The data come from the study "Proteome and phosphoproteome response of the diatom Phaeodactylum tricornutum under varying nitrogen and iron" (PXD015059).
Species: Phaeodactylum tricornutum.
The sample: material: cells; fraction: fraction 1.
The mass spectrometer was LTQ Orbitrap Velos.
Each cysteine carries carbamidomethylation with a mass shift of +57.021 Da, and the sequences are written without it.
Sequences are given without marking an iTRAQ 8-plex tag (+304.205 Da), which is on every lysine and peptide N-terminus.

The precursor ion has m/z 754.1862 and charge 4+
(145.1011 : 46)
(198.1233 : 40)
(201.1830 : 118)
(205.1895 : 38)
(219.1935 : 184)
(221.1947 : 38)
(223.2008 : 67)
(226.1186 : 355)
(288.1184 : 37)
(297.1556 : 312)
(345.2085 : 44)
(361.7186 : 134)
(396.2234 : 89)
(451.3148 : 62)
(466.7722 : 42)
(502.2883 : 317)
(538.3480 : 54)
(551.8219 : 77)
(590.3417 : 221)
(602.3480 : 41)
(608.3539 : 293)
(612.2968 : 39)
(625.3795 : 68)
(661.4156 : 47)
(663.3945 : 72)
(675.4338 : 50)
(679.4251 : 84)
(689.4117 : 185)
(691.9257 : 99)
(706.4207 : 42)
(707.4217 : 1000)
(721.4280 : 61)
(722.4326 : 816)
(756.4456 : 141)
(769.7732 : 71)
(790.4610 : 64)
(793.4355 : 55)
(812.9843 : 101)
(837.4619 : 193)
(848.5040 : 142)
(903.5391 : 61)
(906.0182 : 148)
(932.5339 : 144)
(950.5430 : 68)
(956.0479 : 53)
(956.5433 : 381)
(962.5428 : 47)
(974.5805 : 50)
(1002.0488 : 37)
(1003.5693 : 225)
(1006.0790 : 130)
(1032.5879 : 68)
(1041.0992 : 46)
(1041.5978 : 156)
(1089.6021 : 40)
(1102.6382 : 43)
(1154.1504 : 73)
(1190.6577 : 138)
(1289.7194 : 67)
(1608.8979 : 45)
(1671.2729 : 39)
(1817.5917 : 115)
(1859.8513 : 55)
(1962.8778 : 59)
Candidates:
1) TTTVPQAVTDALEKLDPSSK (confidence 99%)
Calculated monoisotopic mass: 3012.7111 Da
Cleavages seen: 16 of 19
Precursor neutral mass: 3012.716 Da
Fragment ions: internal PQ-CO (198.1233), internal PQ (226.1186), internal TDA (288.1184), internal PQA (297.1556), y4++ (361.7186), internal VPQA (396.2234), y1 (451.3148), y6-H2O++ (466.7722), y2 (538.3480), b3-H2O (590.3417), y17++++ (602.3480), b3 (608.3539), internal PQAVTD (612.2968), y3 (625.3795), internal KLD (661.4156), internal LEK (675.4338), a4 (679.4251), b4-H2O (689.4117), y7++ (691.9257), b4 (707.4217), y4 (722.4326), y8++ (756.4456), y16+++ (769.7732), internal EKLD (790.4610), y9++ (812.9843), y5 (837.4619), y10++ (848.5040), y11++ (906.0182), b6 (932.5339), y6 (950.5430), y12++ (956.5433), b7 (1003.5693), y13++ (1006.0790), b14++ (1032.5879), y14++ (1041.5978), b8 (1102.6382), y16++ (1154.1504)